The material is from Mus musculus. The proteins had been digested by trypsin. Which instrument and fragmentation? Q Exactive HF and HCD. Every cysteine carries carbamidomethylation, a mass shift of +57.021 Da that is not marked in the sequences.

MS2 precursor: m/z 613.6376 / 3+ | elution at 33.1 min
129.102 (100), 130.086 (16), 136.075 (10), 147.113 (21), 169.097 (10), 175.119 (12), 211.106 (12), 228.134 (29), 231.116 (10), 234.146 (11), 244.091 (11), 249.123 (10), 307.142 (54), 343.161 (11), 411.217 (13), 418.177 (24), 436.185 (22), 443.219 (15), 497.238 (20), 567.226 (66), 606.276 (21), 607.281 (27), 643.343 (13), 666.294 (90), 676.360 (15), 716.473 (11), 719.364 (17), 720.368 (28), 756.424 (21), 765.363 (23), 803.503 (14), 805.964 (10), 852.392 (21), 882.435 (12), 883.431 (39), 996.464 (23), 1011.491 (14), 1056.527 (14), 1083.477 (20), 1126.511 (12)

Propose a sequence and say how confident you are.
LKETNGLSGSSVVMECK
Certainty: high
Alternatives: none close

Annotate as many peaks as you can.
y1-H2O 129.102
y1-NH3 130.086
y1 147.113
int(VM) 231.116
y2 307.142
y3-H2O 418.177
y3 436.185
y4 567.226
b6 643.343
y5 666.294
b7 756.424
y6 765.363
y7 852.392
b11-H2O 1056.527
y10 1083.477

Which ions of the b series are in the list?
b6 and b7.